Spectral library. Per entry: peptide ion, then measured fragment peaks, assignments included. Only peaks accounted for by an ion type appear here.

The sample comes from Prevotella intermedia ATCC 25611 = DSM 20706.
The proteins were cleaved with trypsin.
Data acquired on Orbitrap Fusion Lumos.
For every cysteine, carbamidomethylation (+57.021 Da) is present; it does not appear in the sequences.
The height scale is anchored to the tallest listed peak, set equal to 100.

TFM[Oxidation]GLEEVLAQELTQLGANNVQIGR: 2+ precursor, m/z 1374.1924
175.119 <33.18> <y1>
232.141 <29.61> <y2>
345.225 <21.39> <y3>
473.284 <20.91> <y4>
502.269 <18.04> <b5-CH4SO>
800.439 <21.30> <y7>
806.334 <22.08> <b7-H2O>
928.496 <100.00> <y9>
1041.585 <29.27> <y10>
1169.639 <33.91> <y11>
1270.690 <44.70> <y12>
1383.771 <37.08> <y13>
1512.824 <27.37> <y14>
1623.865 <24.26> <y15-NH3>
1640.869 <50.98> <y15>
1711.915 <63.13> <y16>
1824.998 <40.31> <y17>
Posterior probability: 0.90